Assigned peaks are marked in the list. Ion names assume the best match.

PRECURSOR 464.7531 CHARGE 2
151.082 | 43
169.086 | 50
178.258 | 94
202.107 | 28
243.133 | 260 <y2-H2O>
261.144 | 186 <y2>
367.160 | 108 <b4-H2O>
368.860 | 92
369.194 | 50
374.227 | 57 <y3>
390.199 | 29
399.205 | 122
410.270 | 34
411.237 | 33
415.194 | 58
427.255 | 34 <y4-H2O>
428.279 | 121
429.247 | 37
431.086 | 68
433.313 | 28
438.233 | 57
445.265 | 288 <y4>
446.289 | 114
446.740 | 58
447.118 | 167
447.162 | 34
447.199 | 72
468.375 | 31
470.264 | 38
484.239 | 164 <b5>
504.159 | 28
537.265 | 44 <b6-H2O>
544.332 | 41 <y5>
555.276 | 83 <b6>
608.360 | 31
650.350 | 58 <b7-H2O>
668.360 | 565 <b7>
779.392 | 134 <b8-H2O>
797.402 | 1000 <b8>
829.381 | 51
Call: EPSAVALEL (confidence 99%)
Calculated monoisotopic mass: 927.4913 Da
Error: +0.4 ppm
Matched intensity: 66%
Bond coverage: 5 of 8
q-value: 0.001
Observed mass: 927.492 Da

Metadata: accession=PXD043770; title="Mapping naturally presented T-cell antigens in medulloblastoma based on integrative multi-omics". Sample organism: Homo sapiens. The peptides were measured without protease digestion. Mass spectrometer Orbitrap Fusion Lumos, fragmentation CID.